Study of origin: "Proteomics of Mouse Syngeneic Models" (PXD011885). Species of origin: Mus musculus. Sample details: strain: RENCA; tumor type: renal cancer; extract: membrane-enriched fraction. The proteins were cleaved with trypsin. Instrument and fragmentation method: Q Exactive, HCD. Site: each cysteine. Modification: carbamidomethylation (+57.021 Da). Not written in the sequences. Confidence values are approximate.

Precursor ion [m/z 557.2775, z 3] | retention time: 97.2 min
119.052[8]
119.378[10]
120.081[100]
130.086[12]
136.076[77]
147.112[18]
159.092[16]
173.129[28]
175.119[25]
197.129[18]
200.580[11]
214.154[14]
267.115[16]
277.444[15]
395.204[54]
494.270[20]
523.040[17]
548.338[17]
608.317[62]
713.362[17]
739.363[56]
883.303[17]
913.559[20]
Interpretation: LPPQYNFAMNVYGR
Confidence in the match: 90%
Mods: none; Formula: C77H112N20O20S; Theoretical neutral mass: 1668.8082 Da; Precursor error: +1.4 ppm; Share of listed intensity explained: 63%; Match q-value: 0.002; Protein's organism: Mus musculus; Measured neutral mass: 1668.811 Da; Stretches of unproven order: L1-N6, F7-A8, Y12-G13
Interpreted peaks:
120.08 imm F
136.08 imm Y
175.12 y1
395.20 y3
494.27 y4
608.32 y5
713.36 b6
739.36 y6